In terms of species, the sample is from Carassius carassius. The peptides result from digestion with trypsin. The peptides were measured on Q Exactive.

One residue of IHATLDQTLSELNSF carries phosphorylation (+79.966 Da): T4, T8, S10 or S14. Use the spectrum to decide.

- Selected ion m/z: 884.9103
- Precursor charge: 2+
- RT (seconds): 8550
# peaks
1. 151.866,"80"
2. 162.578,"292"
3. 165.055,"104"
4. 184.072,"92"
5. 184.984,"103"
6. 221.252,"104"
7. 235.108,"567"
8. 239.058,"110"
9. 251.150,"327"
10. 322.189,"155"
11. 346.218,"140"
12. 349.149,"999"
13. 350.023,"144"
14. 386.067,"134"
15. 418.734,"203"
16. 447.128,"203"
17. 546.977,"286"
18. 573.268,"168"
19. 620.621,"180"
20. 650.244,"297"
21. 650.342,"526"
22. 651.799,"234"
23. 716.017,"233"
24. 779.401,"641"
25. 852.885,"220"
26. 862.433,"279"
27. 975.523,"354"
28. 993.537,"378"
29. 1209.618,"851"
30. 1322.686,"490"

There is a fit between y3 at 447.128, b11 at 1209.618 and b12 at 1322.686 and S14, and none between y3 at 447.128, b11 at 1209.618 and b12 at 1322.686 and S10. Fits S14, not T8: b9 at 993.537, b11 at 1209.618 and b12 at 1322.686. Take b7 at 779.401, b11 at 1209.618 and b12 at 1322.686: this evidence fits S14 and not T4. With the modification at S14, the peptide reads IHATLDQTLSELNS(+79.97)F.

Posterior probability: 0.99
Ion assignments: 235.11: y2-H3PO4, 251.15: b2, 322.19: b3, 349.15: y3-H3PO4, 447.13: y3, 779.40: b7, 862.43: b8-H2O, 975.52: b9-H2O, 993.54: b9, 1209.62: b11, 1322.69: b12